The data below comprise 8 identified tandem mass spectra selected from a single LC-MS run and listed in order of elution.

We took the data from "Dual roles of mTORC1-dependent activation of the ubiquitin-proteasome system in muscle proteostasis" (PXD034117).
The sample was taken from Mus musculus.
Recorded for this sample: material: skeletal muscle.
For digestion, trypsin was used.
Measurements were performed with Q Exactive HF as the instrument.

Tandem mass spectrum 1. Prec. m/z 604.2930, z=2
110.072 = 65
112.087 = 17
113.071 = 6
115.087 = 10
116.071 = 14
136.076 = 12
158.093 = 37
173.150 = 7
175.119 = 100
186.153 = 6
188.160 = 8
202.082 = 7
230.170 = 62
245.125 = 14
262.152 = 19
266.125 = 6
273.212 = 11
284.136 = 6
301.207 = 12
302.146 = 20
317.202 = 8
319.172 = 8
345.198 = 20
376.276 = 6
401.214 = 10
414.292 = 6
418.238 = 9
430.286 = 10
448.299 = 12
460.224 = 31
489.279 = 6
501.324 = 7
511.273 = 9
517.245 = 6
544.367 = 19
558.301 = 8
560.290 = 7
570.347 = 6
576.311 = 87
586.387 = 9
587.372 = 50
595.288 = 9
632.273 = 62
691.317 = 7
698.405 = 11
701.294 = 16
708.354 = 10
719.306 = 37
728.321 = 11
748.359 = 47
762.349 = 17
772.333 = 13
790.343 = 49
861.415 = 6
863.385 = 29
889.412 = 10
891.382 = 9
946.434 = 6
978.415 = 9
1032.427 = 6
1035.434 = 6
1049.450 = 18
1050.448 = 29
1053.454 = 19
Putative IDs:
1. [TMT6plex]-DDGDSAVGSR - firm
Order taken from the database: none
Annotated peaks:
110.072 = 65 (?)
112.087 = 17 (immonium R-NH3)
113.071 = 6 (?)
115.087 = 10 (?)
116.071 = 14 (?)
136.076 = 12 (?)
158.093 = 37 (y1-NH3)
173.150 = 7 (?)
175.119 = 100 (y1)
186.153 = 6 (?)
188.160 = 8 (?)
202.082 = 7 (?)
230.170 = 62 (intact tag)
245.125 = 14 (y2-NH3)
262.152 = 19 (y2)
266.125 = 6 (?)
273.212 = 11 (?)
284.136 = 6 (?)
301.207 = 12 (?)
302.146 = 20 (y3-NH3)
317.202 = 8 (a1)
319.172 = 8 (y3)
345.198 = 20 (b1)
376.276 = 6 (?)
401.214 = 10 (y4-NH3)
414.292 = 6 (?)
418.238 = 9 (y4)
430.286 = 10 (?)
448.299 = 12 (?)
460.224 = 31 (b2)
489.279 = 6 (y5)
501.324 = 7 (?)
511.273 = 9 (?)
517.245 = 6 (b3)
544.367 = 19 (?)
558.301 = 8 (y6-H2O)
560.290 = 7 (?)
570.347 = 6 (?)
576.311 = 87 (y6)
586.387 = 9 (?)
587.372 = 50 (?)
595.288 = 9 (p-H2O^2)
632.273 = 62 (b4)
691.317 = 7 (?)
698.405 = 11 (?)
701.294 = 16 (b5-H2O)
708.354 = 10 (?)
719.306 = 37 (b5)
728.321 = 11 (?)
748.359 = 47 (y8)
762.349 = 17 (a6)
772.333 = 13 (b6-H2O)
790.343 = 49 (b6)
861.415 = 6 (a7)
863.385 = 29 (y9)
889.412 = 10 (b7)
891.382 = 9 (?)
946.434 = 6 (b8)
978.415 = 9 (?)
1032.427 = 6 (?)
1035.434 = 6 (?)
1049.450 = 18 (?)
1050.448 = 29 (?)
1053.454 = 19 (?)

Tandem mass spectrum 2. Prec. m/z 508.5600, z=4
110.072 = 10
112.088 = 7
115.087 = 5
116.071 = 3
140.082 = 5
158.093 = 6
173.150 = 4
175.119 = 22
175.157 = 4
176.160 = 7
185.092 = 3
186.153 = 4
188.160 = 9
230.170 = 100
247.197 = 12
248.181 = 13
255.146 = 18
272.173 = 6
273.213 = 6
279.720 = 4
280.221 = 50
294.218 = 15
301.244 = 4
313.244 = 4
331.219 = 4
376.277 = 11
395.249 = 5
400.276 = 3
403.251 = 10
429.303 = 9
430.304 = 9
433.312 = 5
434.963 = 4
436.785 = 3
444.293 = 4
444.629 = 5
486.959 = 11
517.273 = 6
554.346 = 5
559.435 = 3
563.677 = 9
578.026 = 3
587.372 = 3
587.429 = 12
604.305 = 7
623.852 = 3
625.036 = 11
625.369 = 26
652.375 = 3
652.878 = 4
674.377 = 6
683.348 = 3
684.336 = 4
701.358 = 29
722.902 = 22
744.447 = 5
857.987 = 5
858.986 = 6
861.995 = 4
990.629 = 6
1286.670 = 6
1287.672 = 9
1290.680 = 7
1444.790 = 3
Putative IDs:
1. [TMT6plex]-K[TMT6plex]PTSTK[TMT6plex]PSSSAPR - firm
Order taken from the database: T5-K6
Annotated peaks:
110.072 = 10 (?)
112.088 = 7 (immonium R-NH3)
115.087 = 5 (?)
116.071 = 3 (?)
140.082 = 5 (?)
158.093 = 6 (y1-NH3)
173.150 = 4 (?)
175.119 = 22 (y1)
175.157 = 4 (?)
176.160 = 7 (?)
185.092 = 3 (?)
186.153 = 4 (?)
188.160 = 9 (?)
230.170 = 100 (intact tag)
247.197 = 12 (?)
248.181 = 13 (?)
255.146 = 18 (y2-NH3)
272.173 = 6 (y2)
273.213 = 6 (?)
279.720 = 4 (?)
280.221 = 50 (?)
294.218 = 15 (b1^2)
301.244 = 4 (?)
313.244 = 4 (?)
331.219 = 4 (?)
376.277 = 11 (?)
395.249 = 5 (?)
400.276 = 3 (?)
403.251 = 10 (?)
429.303 = 9 (?)
430.304 = 9 (?)
433.312 = 5 (?)
434.963 = 4 (?)
436.785 = 3 (b4^2)
444.293 = 4 (b6^3)
444.629 = 5 (b6^3 iso1)
486.959 = 11 (?)
517.273 = 6 (y5)
554.346 = 5 (?)
559.435 = 3 (a1)
563.677 = 9 (b10^3)
578.026 = 3 (?)
587.372 = 3 (?)
587.429 = 12 (b1)
604.305 = 7 (y6)
623.852 = 3 (y10^2)
625.036 = 11 (?)
625.369 = 26 (?)
652.375 = 3 (?)
652.878 = 4 (?)
674.377 = 6 (y11^2)
683.348 = 3 (y7-H2O)
684.336 = 4 (y7-NH3)
701.358 = 29 (y7)
722.902 = 22 (y12^2)
744.447 = 5 (internal PTSTK[TMT6plex])
857.987 = 5 (?)
858.986 = 6 (?)
861.995 = 4 (?)
990.629 = 6 (?)
1286.670 = 6 (?)
1287.672 = 9 (?)
1290.680 = 7 (?)
1444.790 = 3 (y12)

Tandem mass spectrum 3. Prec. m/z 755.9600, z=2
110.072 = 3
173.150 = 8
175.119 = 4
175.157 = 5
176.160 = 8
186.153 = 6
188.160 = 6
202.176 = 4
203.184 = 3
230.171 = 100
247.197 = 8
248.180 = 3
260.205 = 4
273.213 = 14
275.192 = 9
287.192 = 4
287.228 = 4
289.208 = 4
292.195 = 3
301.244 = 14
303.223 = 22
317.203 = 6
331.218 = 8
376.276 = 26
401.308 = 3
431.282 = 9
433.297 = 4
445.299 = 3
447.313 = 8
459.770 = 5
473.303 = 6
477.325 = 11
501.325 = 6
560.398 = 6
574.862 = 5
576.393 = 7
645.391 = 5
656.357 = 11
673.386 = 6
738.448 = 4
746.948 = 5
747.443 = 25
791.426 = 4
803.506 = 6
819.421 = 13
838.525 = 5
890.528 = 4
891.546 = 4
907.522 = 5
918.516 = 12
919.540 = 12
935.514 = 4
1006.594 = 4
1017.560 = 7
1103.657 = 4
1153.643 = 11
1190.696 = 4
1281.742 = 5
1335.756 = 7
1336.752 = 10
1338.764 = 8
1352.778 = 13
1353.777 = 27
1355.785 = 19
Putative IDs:
1. [TMT6plex]-SRAEYVVTK[TMT6plex] - firm
Order taken from the database: A3-E4, Y5-V6
Annotated peaks:
110.072 = 3 (?)
173.150 = 8 (?)
175.119 = 4 (?)
175.157 = 5 (?)
176.160 = 8 (?)
186.153 = 6 (?)
188.160 = 6 (?)
202.176 = 4 (?)
203.184 = 3 (?)
230.171 = 100 (intact tag)
247.197 = 8 (?)
248.180 = 3 (?)
260.205 = 4 (?)
273.213 = 14 (?)
275.192 = 9 (?)
287.192 = 4 (?)
287.228 = 4 (?)
289.208 = 4 (a1)
292.195 = 3 (?)
301.244 = 14 (?)
303.223 = 22 (?)
317.203 = 6 (b1)
331.218 = 8 (?)
376.276 = 26 (y1)
401.308 = 3 (?)
431.282 = 9 (?)
433.297 = 4 (?)
445.299 = 3 (?)
447.313 = 8 (?)
459.770 = 5 (?)
473.303 = 6 (b2)
477.325 = 11 (y2)
501.325 = 6 (?)
560.398 = 6 (?)
574.862 = 5 (?)
576.393 = 7 (y3)
645.391 = 5 (a4)
656.357 = 11 (b4-NH3)
673.386 = 6 (b4)
738.448 = 4 (?)
746.948 = 5 (p-H2O^2)
747.443 = 25 (p-NH3^2)
791.426 = 4 (?)
803.506 = 6 (?)
819.421 = 13 (b5-NH3)
838.525 = 5 (y5)
890.528 = 4 (?)
891.546 = 4 (?)
907.522 = 5 (a6)
918.516 = 12 (?)
919.540 = 12 (?)
935.514 = 4 (b6)
1006.594 = 4 (?)
1017.560 = 7 (b7-NH3)
1103.657 = 4 (?)
1153.643 = 11 (?)
1190.696 = 4 (?)
1281.742 = 5 (?)
1335.756 = 7 (?)
1336.752 = 10 (?)
1338.764 = 8 (?)
1352.778 = 13 (?)
1353.777 = 27 (?)
1355.785 = 19 (?)

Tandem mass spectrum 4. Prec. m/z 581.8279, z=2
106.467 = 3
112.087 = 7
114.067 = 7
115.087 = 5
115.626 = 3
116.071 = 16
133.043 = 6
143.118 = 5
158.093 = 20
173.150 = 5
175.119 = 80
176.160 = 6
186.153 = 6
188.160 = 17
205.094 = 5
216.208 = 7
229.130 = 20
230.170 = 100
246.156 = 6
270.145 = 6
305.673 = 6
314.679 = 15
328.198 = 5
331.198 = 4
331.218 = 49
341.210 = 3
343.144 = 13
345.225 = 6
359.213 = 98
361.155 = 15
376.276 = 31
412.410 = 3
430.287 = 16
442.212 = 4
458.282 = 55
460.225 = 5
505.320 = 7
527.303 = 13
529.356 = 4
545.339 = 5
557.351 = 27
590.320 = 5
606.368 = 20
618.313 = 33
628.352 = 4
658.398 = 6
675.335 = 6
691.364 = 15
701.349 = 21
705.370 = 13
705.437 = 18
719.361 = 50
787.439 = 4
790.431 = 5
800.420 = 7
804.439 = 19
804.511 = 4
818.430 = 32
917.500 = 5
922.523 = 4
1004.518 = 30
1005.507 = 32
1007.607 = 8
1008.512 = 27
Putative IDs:
1. [TMT6plex]-EVC[Carbamidomethyl]TVVAR - firm
Order taken from the database: none
Annotated peaks:
106.467 = 3 (?)
112.087 = 7 (immonium R-NH3)
114.067 = 7 (?)
115.087 = 5 (?)
115.626 = 3 (?)
116.071 = 16 (?)
133.043 = 6 (immonium C(cam))
143.118 = 5 (?)
158.093 = 20 (y1-NH3)
173.150 = 5 (?)
175.119 = 80 (y1)
176.160 = 6 (?)
186.153 = 6 (?)
188.160 = 17 (?)
205.094 = 5 (?)
216.208 = 7 (?)
229.130 = 20 (y2-NH3)
230.170 = 100 (intact tag)
246.156 = 6 (y2)
270.145 = 6 (?)
305.673 = 6 (?)
314.679 = 15 (?)
328.198 = 5 (y3-NH3)
331.198 = 4 (?)
331.218 = 49 (a1)
341.210 = 3 (?)
343.144 = 13 (internal VC[Carbamidomethyl]T-H2O)
345.225 = 6 (y3)
359.213 = 98 (b1)
361.155 = 15 (internal VC[Carbamidomethyl]T)
376.276 = 31 (?)
412.410 = 3 (?)
430.287 = 16 (a2)
442.212 = 4 (?)
458.282 = 55 (b2)
460.225 = 5 (internal VC[Carbamidomethyl]TV)
505.320 = 7 (?)
527.303 = 13 (?)
529.356 = 4 (?)
545.339 = 5 (y5)
557.351 = 27 (?)
590.320 = 5 (a3)
606.368 = 20 (?)
618.313 = 33 (b3)
628.352 = 4 (?)
658.398 = 6 (?)
675.335 = 6 (?)
691.364 = 15 (a4)
701.349 = 21 (b4-H2O)
705.370 = 13 (y6)
705.437 = 18 (?)
719.361 = 50 (b4)
787.439 = 4 (?)
790.431 = 5 (a5)
800.420 = 7 (b5-H2O)
804.439 = 19 (y7)
804.511 = 4 (?)
818.430 = 32 (b5)
917.500 = 5 (b6)
922.523 = 4 (?)
1004.518 = 30 (?)
1005.507 = 32 (?)
1007.607 = 8 (?)
1008.512 = 27 (?)

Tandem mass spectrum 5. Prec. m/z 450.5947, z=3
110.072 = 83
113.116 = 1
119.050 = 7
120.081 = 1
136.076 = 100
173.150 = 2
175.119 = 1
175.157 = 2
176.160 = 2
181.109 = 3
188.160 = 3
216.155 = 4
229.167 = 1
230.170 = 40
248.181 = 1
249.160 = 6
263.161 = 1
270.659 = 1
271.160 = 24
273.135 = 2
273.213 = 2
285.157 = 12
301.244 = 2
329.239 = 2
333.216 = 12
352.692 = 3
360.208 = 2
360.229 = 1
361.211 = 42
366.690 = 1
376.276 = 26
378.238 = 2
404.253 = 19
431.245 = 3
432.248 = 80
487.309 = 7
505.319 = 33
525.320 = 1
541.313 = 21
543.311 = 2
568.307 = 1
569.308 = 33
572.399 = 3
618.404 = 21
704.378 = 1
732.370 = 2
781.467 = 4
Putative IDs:
1. [TMT6plex]-MAHYLEK[TMT6plex] - firm
Order taken from the database: none
Annotated peaks:
110.072 = 83 (immonium H)
113.116 = 1 (?)
119.050 = 7 (?)
120.081 = 1 (?)
136.076 = 100 (immonium Y)
173.150 = 2 (?)
175.119 = 1 (?)
175.157 = 2 (?)
176.160 = 2 (?)
181.109 = 3 (?)
188.160 = 3 (?)
216.155 = 4 (?)
229.167 = 1 (?)
230.170 = 40 (intact tag)
248.181 = 1 (?)
249.160 = 6 (?)
263.161 = 1 (?)
270.659 = 1 (?)
271.160 = 24 (?)
273.135 = 2 (?)
273.213 = 2 (?)
285.157 = 12 (b3^2)
301.244 = 2 (?)
329.239 = 2 (?)
333.216 = 12 (a1)
352.692 = 3 (?)
360.208 = 2 (?)
360.229 = 1 (?)
361.211 = 42 (b1)
366.690 = 1 (b4^2)
376.276 = 26 (y1)
378.238 = 2 (?)
404.253 = 19 (a2)
431.245 = 3 (?)
432.248 = 80 (b2)
487.309 = 7 (y2-H2O)
505.319 = 33 (y2)
525.320 = 1 (?)
541.313 = 21 (a3)
543.311 = 2 (?)
568.307 = 1 (?)
569.308 = 33 (b3)
572.399 = 3 (?)
618.404 = 21 (y3)
704.378 = 1 (a4)
732.370 = 2 (b4)
781.467 = 4 (y4)

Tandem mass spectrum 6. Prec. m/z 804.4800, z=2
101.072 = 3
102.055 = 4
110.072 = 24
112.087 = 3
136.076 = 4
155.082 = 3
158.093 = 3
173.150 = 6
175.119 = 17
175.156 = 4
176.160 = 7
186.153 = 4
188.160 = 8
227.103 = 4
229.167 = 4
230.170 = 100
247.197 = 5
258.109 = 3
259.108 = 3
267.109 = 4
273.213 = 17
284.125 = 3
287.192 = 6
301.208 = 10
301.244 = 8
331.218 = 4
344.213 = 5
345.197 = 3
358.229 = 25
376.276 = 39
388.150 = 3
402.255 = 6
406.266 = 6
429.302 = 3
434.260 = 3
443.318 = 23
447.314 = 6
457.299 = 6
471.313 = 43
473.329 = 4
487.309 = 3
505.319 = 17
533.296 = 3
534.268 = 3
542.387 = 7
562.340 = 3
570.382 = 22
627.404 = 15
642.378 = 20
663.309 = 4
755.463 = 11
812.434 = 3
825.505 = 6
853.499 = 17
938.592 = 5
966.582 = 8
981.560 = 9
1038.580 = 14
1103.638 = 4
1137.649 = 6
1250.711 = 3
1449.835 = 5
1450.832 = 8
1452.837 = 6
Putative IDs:
1. [TMT6plex]-AGLVGPELHEK[TMT6plex] - firm
Order taken from the database: P6-E7
Annotated peaks:
101.072 = 3 (?)
102.055 = 4 (immonium E)
110.072 = 24 (immonium H)
112.087 = 3 (?)
136.076 = 4 (?)
155.082 = 3 (internal GP)
158.093 = 3 (?)
173.150 = 6 (?)
175.119 = 17 (?)
175.156 = 4 (?)
176.160 = 7 (?)
186.153 = 4 (?)
188.160 = 8 (?)
227.103 = 4 (internal PE)
229.167 = 4 (?)
230.170 = 100 (intact tag)
247.197 = 5 (?)
258.109 = 3 (?)
259.108 = 3 (?)
267.109 = 4 (internal HE)
273.213 = 17 (a1)
284.125 = 3 (internal GPE)
287.192 = 6 (?)
301.208 = 10 (b1)
301.244 = 8 (?)
331.218 = 4 (?)
344.213 = 5 (?)
345.197 = 3 (?)
358.229 = 25 (b2)
376.276 = 39 (y1)
388.150 = 3 (?)
402.255 = 6 (?)
406.266 = 6 (?)
429.302 = 3 (?)
434.260 = 3 (?)
443.318 = 23 (a3)
447.314 = 6 (?)
457.299 = 6 (?)
471.313 = 43 (b3)
473.329 = 4 (?)
487.309 = 3 (y2-H2O)
505.319 = 17 (y2)
533.296 = 3 (?)
534.268 = 3 (?)
542.387 = 7 (a4)
562.340 = 3 (?)
570.382 = 22 (b4)
627.404 = 15 (b5)
642.378 = 20 (y3)
663.309 = 4 (?)
755.463 = 11 (y4)
812.434 = 3 (?)
825.505 = 6 (a7)
853.499 = 17 (b7)
938.592 = 5 (a8)
966.582 = 8 (b8)
981.560 = 9 (y6)
1038.580 = 14 (y7)
1103.638 = 4 (b9)
1137.649 = 6 (y8)
1250.711 = 3 (?)
1449.835 = 5 (?)
1450.832 = 8 (?)
1452.837 = 6 (?)

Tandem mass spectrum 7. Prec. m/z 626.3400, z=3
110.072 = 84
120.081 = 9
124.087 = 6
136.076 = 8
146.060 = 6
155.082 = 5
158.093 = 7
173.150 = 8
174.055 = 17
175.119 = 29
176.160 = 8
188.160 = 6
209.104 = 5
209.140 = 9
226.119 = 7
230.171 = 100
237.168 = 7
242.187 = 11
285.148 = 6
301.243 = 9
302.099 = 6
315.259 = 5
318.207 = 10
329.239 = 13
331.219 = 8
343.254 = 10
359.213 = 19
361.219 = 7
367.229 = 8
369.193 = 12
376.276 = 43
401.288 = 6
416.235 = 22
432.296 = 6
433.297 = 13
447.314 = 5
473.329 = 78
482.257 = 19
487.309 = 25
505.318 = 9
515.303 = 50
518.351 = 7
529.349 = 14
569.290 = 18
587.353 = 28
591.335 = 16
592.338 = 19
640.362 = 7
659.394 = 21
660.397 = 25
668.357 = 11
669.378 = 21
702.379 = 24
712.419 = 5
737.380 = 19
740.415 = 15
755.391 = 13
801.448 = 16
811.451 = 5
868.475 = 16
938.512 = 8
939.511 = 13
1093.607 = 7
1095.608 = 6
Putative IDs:
1. [TMT6plex]-EGVPGAAGAHVDGELLR - good
Order taken from the database: P4-G5, G13-E14
Annotated peaks:
110.072 = 84 (immonium H)
120.081 = 9 (?)
124.087 = 6 (?)
136.076 = 8 (?)
146.060 = 6 (?)
155.082 = 5 (?)
158.093 = 7 (y1-NH3)
173.150 = 8 (?)
174.055 = 17 (?)
175.119 = 29 (y1)
176.160 = 8 (?)
188.160 = 6 (?)
209.104 = 5 (?)
209.140 = 9 (?)
226.119 = 7 (internal PGA)
230.171 = 100 (intact tag)
237.168 = 7 (?)
242.187 = 11 (?)
285.148 = 6 (?)
301.243 = 9 (?)
302.099 = 6 (internal DGE)
315.259 = 5 (?)
318.207 = 10 (?)
329.239 = 13 (?)
331.219 = 8 (a1)
343.254 = 10 (?)
359.213 = 19 (b1)
361.219 = 7 (?)
367.229 = 8 (?)
369.193 = 12 (?)
376.276 = 43 (?)
401.288 = 6 (y3)
416.235 = 22 (b2)
432.296 = 6 (?)
433.297 = 13 (?)
447.314 = 5 (?)
473.329 = 78 (?)
482.257 = 19 (?)
487.309 = 25 (a3)
505.318 = 9 (?)
515.303 = 50 (b3)
518.351 = 7 (?)
529.349 = 14 (?)
569.290 = 18 (?)
587.353 = 28 (y5)
591.335 = 16 (?)
592.338 = 19 (?)
640.362 = 7 (?)
659.394 = 21 (?)
660.397 = 25 (?)
668.357 = 11 (?)
669.378 = 21 (b5)
702.379 = 24 (y6)
712.419 = 5 (a6)
737.380 = 19 (?)
740.415 = 15 (b6)
755.391 = 13 (?)
801.448 = 16 (y7)
811.451 = 5 (b7)
868.475 = 16 (b8)
938.512 = 8 (y8)
939.511 = 13 (b9)
1093.607 = 7 (?)
1095.608 = 6 (?)

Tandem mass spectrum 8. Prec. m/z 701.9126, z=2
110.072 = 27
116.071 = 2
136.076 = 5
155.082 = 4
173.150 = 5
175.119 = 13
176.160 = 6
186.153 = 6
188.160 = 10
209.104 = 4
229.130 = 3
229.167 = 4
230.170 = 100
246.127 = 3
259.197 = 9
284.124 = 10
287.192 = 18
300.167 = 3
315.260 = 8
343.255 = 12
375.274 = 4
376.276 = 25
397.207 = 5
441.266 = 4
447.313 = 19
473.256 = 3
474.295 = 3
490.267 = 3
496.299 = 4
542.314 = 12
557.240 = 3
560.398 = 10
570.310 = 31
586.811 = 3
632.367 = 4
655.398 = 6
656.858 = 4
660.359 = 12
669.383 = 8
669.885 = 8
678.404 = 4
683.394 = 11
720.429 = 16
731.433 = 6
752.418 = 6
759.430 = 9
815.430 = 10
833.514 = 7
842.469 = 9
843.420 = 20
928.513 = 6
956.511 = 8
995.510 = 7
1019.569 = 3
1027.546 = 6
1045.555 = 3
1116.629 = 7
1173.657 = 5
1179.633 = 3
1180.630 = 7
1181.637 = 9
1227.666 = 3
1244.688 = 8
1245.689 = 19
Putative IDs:
1. [TMT6plex]-GPGELC[Carbamidomethyl]LAK[TMT6plex] - firm
Order taken from the database: none
Annotated peaks:
110.072 = 27 (?)
116.071 = 2 (?)
136.076 = 5 (?)
155.082 = 4 (?)
173.150 = 5 (?)
175.119 = 13 (?)
176.160 = 6 (?)
186.153 = 6 (?)
188.160 = 10 (?)
209.104 = 4 (?)
229.130 = 3 (?)
229.167 = 4 (?)
230.170 = 100 (intact tag)
246.127 = 3 (?)
259.197 = 9 (a1)
284.124 = 10 (internal PGE)
287.192 = 18 (b1)
300.167 = 3 (?)
315.260 = 8 (?)
343.255 = 12 (?)
375.274 = 4 (?)
376.276 = 25 (y1)
397.207 = 5 (internal PGEL)
441.266 = 4 (b3)
447.313 = 19 (y2)
473.256 = 3 (?)
474.295 = 3 (?)
490.267 = 3 (?)
496.299 = 4 (?)
542.314 = 12 (a4)
557.240 = 3 (internal PGELC[Carbamidomethyl])
560.398 = 10 (y3)
570.310 = 31 (b4)
586.811 = 3 (?)
632.367 = 4 (?)
655.398 = 6 (a5)
656.858 = 4 (?)
660.359 = 12 (?)
669.383 = 8 (?)
669.885 = 8 (?)
678.404 = 4 (?)
683.394 = 11 (b5)
720.429 = 16 (y4)
731.433 = 6 (?)
752.418 = 6 (?)
759.430 = 9 (?)
815.430 = 10 (a6)
833.514 = 7 (y5)
842.469 = 9 (?)
843.420 = 20 (b6)
928.513 = 6 (a7)
956.511 = 8 (b7)
995.510 = 7 (?)
1019.569 = 3 (y7)
1027.546 = 6 (b8)
1045.555 = 3 (?)
1116.629 = 7 (y8)
1173.657 = 5 (?)
1179.633 = 3 (?)
1180.630 = 7 (?)
1181.637 = 9 (?)
1227.666 = 3 (?)
1244.688 = 8 (?)
1245.689 = 19 (?)